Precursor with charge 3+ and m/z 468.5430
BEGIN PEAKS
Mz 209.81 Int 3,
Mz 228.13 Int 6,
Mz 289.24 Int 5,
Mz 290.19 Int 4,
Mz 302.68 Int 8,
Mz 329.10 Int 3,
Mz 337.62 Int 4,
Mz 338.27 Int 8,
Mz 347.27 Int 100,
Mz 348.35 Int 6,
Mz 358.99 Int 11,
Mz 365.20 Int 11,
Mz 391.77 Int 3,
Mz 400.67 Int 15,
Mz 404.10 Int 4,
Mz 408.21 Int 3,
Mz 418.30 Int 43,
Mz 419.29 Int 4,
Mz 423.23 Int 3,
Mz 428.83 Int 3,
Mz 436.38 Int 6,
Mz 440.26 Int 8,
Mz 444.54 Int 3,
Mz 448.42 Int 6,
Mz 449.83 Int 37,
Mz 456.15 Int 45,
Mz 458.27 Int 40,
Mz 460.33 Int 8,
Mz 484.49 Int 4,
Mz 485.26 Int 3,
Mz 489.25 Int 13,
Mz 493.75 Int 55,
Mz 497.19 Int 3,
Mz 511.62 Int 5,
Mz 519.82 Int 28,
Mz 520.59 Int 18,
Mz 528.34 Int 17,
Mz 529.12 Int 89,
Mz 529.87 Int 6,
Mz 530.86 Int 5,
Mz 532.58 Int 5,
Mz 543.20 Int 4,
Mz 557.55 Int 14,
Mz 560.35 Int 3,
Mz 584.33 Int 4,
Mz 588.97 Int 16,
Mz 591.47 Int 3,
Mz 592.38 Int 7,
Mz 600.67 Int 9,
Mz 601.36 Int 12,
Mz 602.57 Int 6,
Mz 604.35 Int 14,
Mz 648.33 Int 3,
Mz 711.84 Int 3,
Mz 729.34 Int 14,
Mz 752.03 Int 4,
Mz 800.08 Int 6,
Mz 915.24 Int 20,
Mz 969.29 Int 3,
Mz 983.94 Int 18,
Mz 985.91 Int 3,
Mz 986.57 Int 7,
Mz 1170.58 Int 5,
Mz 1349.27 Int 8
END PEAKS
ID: NLGGNSGEADAAGDR (confidence 0.99)
Modified residues: none; Monoisotopic mass: 1402.6073 Da; Intensity explained: 64%; Protein match: Major ampullate spidroin 1D variant 1 (MaSp1D1, A0A8X6QZ34); Residues: 239-253; Species: Nephila pilipes; Neutral mass: 1402.607 Da
Ion assignments: 347.27 y3 | 529.12 b12^2 | 493.75 b11^2 | 456.15 b5 | 418.30 y4 | 458.27 b10^2 | 915.24 b10 | 588.97 y13^2 | 400.67 b9^2 | 729.34 b8 | 557.55 b13^2 | 604.35 y6 | 489.25 y5 | 365.20 b8^2 | 302.68 y6^2 | 338.27 y7^2 | 986.57 b11 | 228.13 b2 | 543.20 b6 | 419.29 y4 13C | 391.77 b9-H2O^2 | 209.81 y4^2 | 560.35 y12^2

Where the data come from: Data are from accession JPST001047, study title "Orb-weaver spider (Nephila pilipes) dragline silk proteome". The sample under study is from Nephila pilipes. Digest: trypsin. Recorded on LTQ Orbitrap. The fragment scans are low resolution (about ±0.5 m/z).